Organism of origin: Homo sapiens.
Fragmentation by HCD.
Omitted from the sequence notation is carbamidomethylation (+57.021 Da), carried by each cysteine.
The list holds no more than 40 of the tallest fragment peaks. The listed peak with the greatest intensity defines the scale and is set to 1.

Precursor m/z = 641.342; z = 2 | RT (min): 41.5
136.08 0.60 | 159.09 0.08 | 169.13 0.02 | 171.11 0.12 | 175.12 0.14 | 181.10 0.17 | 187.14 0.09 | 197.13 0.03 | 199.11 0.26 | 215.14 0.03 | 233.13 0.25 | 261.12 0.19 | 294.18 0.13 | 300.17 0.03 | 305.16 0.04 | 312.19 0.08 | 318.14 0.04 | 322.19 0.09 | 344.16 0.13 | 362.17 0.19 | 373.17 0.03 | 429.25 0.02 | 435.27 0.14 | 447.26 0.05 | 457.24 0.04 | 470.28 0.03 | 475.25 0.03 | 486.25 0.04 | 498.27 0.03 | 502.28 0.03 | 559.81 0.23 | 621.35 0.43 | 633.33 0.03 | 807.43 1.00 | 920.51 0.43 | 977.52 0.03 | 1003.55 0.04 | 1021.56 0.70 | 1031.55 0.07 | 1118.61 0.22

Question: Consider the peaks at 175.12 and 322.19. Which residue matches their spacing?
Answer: The gap equals 147.07 and corresponds to phenylalanine (F), which has a residue mass of 147.07.

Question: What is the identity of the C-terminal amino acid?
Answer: Residue: arginine (R).

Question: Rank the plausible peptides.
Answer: YPTIWWLFR
Reliability: confident

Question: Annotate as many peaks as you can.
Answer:
y1	175.12
y2	322.19
y3	435.27
y4	621.35
y5	807.43
y6	920.51
y7	1021.56
y8	1118.61
y8++	559.81
b2	261.12
b3	362.17
b4	475.25
y2-NH3	305.16
y7-H2O	1003.55
y7-H2O++	502.28
b3-H2O	344.16
b4-H2O	457.24
a2	233.13
a4	447.26
int PT-CO	171.11
int PT-H2O	181.10
int TI-CO	187.14
int TI-H2O	197.13
int PT	199.11
int TI	215.14
int PTI-H2O	294.18
int IW	300.17
int PTI	312.19
int WW	373.17
int IWW	486.25
int PTIW	498.27
Y immonium	136.08
W immonium	159.09

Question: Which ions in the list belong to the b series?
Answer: b2, b3 and b4.

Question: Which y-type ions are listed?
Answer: y1, y2, y3, y4, y5, y6, y7 and y8.

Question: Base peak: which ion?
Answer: m/z 807.43 is labelled y5, which refers to the last 5 residues (WWLFR), charge 1+.

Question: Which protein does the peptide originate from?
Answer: Glucose-6-phosphate 1-dehydrogenase (G6PD, P11413), residues 49 to 57.